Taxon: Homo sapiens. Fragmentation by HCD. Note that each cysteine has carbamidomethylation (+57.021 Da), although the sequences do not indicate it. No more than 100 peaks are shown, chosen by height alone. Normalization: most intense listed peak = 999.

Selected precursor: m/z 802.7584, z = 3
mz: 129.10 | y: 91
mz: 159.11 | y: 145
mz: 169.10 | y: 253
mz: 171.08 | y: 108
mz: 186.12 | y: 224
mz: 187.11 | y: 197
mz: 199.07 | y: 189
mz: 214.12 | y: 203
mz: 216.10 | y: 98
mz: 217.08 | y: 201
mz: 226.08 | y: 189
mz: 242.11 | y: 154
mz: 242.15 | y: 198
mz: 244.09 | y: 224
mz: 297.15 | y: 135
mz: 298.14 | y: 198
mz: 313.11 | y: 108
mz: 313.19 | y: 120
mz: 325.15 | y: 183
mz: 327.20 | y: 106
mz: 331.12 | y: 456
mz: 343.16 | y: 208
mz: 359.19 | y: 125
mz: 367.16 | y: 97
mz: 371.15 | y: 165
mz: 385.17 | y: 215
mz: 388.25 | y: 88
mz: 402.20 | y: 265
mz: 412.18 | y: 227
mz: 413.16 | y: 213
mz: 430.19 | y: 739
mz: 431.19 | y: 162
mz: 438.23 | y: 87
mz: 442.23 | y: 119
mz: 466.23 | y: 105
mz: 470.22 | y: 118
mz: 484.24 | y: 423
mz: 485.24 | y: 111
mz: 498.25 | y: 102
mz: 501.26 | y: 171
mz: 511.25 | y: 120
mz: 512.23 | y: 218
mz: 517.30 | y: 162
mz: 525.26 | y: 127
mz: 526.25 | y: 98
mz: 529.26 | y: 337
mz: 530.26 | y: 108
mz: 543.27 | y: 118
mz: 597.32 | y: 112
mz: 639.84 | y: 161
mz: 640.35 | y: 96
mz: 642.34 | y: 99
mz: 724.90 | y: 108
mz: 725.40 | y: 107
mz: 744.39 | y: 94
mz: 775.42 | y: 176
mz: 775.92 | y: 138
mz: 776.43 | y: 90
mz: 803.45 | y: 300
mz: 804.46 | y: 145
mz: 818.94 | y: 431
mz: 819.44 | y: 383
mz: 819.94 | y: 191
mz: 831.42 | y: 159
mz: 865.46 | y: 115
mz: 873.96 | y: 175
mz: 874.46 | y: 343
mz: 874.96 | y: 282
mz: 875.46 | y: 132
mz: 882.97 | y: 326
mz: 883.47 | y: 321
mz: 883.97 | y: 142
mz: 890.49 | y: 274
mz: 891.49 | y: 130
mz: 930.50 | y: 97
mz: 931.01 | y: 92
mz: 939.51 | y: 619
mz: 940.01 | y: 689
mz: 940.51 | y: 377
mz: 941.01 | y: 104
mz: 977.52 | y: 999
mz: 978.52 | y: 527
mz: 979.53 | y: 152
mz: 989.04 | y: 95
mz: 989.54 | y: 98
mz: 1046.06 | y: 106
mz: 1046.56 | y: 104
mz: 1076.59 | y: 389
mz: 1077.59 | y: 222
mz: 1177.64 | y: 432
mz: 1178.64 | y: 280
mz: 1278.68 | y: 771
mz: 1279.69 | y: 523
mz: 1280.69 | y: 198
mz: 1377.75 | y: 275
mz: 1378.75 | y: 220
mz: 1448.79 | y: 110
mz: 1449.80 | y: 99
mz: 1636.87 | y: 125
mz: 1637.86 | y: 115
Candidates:
  VSENVIQSTAVTTVSSGTKEQIK - 99%
PTMs: none; Formula: C101H176N28O39; Calculated monoisotopic mass: 2405.2649 Da; Intensity explained: 85%; From protein: Aminoacyl tRNA synthase complex-interacting multifunctional protein 1 (AIMP1, Q12904); Protein positions: 92-114; Taxon: Homo sapiens
Ion assignments: 388.25 y(3) | 517.30 y(4) | 890.49 y(8) | 977.52 y(9) | 1076.59 y(10) | 1177.64 y(11) | 1278.68 y(12) | 639.84 y(12)(2+) | 1377.75 y(13) | 1448.79 y(14) | 724.90 y(14)(2+) | 775.42 y(15)(2+) | 1636.87 y(16) | 818.94 y(16)(2+) | 882.97 y(17)(2+) | 939.51 y(18)(2+) | 989.04 y(19)(2+) | 1046.06 y(20)(2+) | 187.11 b(2) | 430.19 b(4) | 529.26 b(5) | 642.34 b(6) | 129.10 y(1)-18 | 873.96 y(17)-18(2+) | 874.46 y(17)-17(2+) | 930.50 y(18)-18(2+) | 169.10 b(2)-18 | 298.14 b(3)-18 | 412.18 b(4)-18 | 413.16 b(4)-17 | 511.25 b(5)-18 | 512.23 b(5)-17 | 159.11 a(2) | 402.20 a(4) | 501.26 a(5) | 186.12 NV-28 internal | 199.07 SE-18 internal | 214.12 NV internal | 216.10 QS internal | 217.08 SE internal | 226.08 EN-18 internal | 242.15 IQ internal | 244.09 EN internal | 313.11 SEN-18 internal | 325.15 ENV-18 internal | 327.20 NVI internal | 331.12 SEN internal | 343.16 ENV internal | 359.19 TKE internal | 431.19 b(4) iso1 | 530.26 b(5) iso1 | 640.35 y(12)(2+) iso1 | 725.40 y(14)(2+) iso1 | 775.92 y(15)(2+) iso1 | 776.43 y(15)(2+) iso2 | 819.44 y(16)(2+) iso1 | 819.94 y(16)(2+) iso2 | 874.96 y(17)-17(2+) iso1 | 875.46 y(17)-17(2+) iso2 | 883.47 y(17)(2+) iso1 | 883.97 y(17)(2+) iso2 | 891.49 y(8) iso1 | 931.01 y(18)-18(2+) iso1 | 940.01 y(18)(2+) iso1 | 940.51 y(18)(2+) iso2 | 941.01 y(18)(2+) iso3 | 978.52 y(9) iso1 | 979.53 y(9) iso2 | 989.54 y(19)(2+) iso1 | 1046.56 y(20)(2+) iso1 | 1077.59 y(10) iso1 | 1178.64 y(11) iso1 | 1279.69 y(12) iso1 | 1280.69 y(12) iso2 | 1378.75 y(13) iso1 | 1449.80 y(14) iso1 | 1637.86 y(16) iso1